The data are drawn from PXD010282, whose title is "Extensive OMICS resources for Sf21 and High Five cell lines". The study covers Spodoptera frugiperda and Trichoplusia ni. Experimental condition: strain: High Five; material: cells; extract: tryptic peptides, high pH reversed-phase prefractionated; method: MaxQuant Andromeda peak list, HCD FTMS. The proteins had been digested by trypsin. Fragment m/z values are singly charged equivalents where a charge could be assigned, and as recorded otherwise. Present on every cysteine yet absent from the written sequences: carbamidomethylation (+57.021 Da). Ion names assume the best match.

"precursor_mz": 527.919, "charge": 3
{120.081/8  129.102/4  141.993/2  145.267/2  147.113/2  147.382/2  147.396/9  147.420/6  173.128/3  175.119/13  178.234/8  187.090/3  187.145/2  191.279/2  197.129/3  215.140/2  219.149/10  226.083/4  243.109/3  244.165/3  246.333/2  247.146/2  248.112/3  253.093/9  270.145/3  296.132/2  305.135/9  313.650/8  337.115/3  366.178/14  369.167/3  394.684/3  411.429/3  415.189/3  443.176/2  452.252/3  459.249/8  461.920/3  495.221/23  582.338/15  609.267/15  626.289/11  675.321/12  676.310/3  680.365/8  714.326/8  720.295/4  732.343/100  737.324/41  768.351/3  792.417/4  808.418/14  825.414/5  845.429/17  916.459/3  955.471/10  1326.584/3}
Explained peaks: 175.119: y1 +R | 459.249: y3 +FH | 675.321: y5 +SE | 732.343: y6 +G | 845.429: y7 +L | 253.093: b2 +HD | 366.178: b3 +L | 495.221: b4 +E | 248.112: b4++ | 609.267: b5 +N | 305.135: b5++ | 737.324: b6 +Q | 369.167: b6++ | 714.326: y6-H2O | 955.471: y8-H2O | 296.132: b5-H2O++ | 720.295: b6-NH3 | 243.109: int NQ | 120.081: imm(F)
Best match: HDLENQLGSEFHR [99%]
Modifications: none
Elemental formula: C67H100N22O23
Share of listed intensity explained: 64%
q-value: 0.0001